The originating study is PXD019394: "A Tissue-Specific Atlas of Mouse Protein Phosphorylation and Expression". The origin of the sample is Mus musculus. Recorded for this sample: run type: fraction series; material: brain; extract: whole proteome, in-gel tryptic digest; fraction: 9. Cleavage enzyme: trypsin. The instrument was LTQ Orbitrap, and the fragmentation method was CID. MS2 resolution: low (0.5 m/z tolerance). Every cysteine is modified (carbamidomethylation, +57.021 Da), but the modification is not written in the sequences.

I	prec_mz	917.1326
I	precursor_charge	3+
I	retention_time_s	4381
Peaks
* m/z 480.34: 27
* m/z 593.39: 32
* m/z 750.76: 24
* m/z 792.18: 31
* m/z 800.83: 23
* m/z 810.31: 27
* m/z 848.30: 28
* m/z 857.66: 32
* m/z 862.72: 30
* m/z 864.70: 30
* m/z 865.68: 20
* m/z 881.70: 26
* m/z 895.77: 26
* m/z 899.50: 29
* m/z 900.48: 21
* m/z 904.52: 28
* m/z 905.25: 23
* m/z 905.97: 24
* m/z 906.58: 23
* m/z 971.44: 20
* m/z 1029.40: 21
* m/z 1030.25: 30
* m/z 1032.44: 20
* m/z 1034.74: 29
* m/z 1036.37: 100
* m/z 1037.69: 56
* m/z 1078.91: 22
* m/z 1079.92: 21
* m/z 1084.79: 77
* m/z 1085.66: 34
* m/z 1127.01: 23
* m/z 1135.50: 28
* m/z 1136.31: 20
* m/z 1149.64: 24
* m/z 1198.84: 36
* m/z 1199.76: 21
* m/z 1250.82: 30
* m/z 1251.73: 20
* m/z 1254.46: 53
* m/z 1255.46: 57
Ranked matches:
1. LQLNIVEMKDEN[Deamidated]ATLDGGDVLFTGR (confidence 65%)
2. LQLN[Deamidated]IVEMKDENATLDGGDVLFTGR (confidence 15%)
The doubt is over which residue is modified.
Measured neutral mass: 2748.376 Da
Explained peaks (first sequence):
y4 480.34
y5 593.39
y8 864.70
y10 1036.37
y11 1149.64
y17^2 905.25
y20^2 1084.79
y23^2 1254.46
b13^2 750.76
b14^2 800.83
b15^2 857.66
b19^2 1029.40
b20^2 1078.91
b21^2 1135.50
y9-17 904.52
b14-18^2 792.18
b16-18^2 905.97
y12 or b23-18^2 1250.82
y8 M+1 865.68